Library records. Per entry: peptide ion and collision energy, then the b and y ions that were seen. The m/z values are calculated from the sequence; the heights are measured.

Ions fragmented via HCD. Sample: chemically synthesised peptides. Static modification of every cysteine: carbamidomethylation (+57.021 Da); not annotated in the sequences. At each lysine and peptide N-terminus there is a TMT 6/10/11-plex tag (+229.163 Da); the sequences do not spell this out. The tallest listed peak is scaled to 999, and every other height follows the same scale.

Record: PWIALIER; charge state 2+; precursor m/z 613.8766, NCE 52
175.1190 = 999 y1; 304.1616 = 150 y2; 327.2230 = 70 b1; 417.2456 = 80 y3; 513.3023 = 899 b2; 530.3297 = 80 y4; 601.3668 = 80 y5; 626.3864 = 709 b3
697.4235 = 519 b4; 714.4509 = 60 y6; 810.5075 = 50 b5; 900.5302 = 20 y7

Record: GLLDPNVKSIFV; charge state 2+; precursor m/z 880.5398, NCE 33
265.1547 = 10 y2; 287.1917 = 60 b1; 400.2757 = 150 b2; 513.3598 = 120 b3; 628.3867 = 999 b4; 648.4080 = 150 b8^2; 691.9240 = 210 b9^2; 725.4395 = 10 b5
748.4661 = 270 b10^2; 822.0002 = 200 b11^2; 839.4824 = 30 b6; 921.5970 = 20 y6; 938.5508 = 30 b7; 1132.6927 = 370 y8; 1247.7197 = 40 y9; 1360.8037 = 20 y10

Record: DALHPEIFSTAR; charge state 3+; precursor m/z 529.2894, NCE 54
175.1190 = 200 y1; 246.1561 = 40 y2; 333.6923 = 20 b4^2; 345.1971 = 999 b1; 347.2037 = 30 y3; 416.2343 = 789 b2; 434.2358 = 40 y4; 529.3184 = 240 b3
581.3042 = 40 y5; 666.3773 = 20 b4; 694.3882 = 30 y6; 823.4308 = 20 y7

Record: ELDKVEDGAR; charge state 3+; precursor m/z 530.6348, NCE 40
175.1190 = 430 y1; 246.1561 = 20 y2; 303.1775 = 999 y3; 359.2128 = 180 b1; 418.2045 = 120 y4; 472.2969 = 80 b2; 472.7945 = 200 b4^2; 502.2903 = 280 y7^2
522.3287 = 130 b5^2; 547.2471 = 50 y5; 559.8038 = 30 y8^2; 586.8500 = 130 b6^2; 587.3238 = 300 b3; 616.3458 = 100 y9^2; 644.3635 = 500 b7^2; 646.3155 = 40 y6
672.8742 = 220 b8^2; 708.3928 = 180 b9^2

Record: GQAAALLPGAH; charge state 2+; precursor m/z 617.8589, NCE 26
156.0768 = 390 y1; 227.1139 = 60 y2; 284.1353 = 20 y3; 381.1881 = 999 y4; 415.2502 = 10 b2; 486.2874 = 10 b3; 494.2722 = 60 y5; 557.3245 = 30 b4
607.3562 = 10 y6; 628.3616 = 100 b5; 741.4457 = 270 b6; 854.5297 = 659 b7; 1008.6039 = 30 b9; 1079.6411 = 140 b10